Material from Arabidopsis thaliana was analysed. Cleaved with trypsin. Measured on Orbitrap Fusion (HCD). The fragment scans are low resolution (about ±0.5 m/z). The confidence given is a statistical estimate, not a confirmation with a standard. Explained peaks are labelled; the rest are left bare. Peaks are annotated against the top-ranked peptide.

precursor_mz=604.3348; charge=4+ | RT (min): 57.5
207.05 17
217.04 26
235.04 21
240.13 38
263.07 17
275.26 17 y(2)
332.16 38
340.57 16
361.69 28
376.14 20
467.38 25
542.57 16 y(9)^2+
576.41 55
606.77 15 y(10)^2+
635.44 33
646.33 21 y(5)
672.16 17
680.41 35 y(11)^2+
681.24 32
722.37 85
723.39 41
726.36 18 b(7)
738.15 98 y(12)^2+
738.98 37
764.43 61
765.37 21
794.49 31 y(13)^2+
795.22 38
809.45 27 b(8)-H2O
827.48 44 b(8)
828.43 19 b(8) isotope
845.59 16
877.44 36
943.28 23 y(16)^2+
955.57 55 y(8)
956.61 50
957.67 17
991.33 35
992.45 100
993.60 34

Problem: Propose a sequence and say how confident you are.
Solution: GDTQKPVTLDFEKPLVELEKK
How sure: 99%